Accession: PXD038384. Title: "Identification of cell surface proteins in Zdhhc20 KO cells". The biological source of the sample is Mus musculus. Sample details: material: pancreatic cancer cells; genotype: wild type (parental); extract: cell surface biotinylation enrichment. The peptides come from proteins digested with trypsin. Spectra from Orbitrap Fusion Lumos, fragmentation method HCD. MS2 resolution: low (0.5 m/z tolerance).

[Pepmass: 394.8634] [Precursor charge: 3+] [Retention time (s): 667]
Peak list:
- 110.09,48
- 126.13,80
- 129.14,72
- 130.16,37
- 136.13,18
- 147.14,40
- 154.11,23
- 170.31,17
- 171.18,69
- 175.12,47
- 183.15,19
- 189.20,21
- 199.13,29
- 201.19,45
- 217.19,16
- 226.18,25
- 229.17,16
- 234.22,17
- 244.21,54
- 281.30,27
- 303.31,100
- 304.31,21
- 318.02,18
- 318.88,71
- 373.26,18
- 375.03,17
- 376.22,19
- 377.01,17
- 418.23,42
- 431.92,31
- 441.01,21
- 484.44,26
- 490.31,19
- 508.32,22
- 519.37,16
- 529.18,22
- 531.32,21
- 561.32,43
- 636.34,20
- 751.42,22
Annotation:
* 147.14 = y1+ +K
* 234.22 = y2+ +S
* 636.34 = y5+ +VRF
* 318.88 = y5++
* 751.42 = y6+ +D
* 376.22 = y6++
* 441.01 = y7++ +E
* 484.44 = y8++ +S
* 303.31 = b3+ +QSS
* 129.14 = y1-H2O+
* 199.13 = b2-NH3+
* 529.18 = b5-H2O+
Sequence: QSSEDVRFSK
Confidence in the match: high
Mods: none; Monoisotopic mass: 1181.5677 Da; Intensity explained: 35%; Organism: Mus musculus; Neutral mass: 1181.568 Da; Order not shown by the fragments: Q1-S2, V6-F8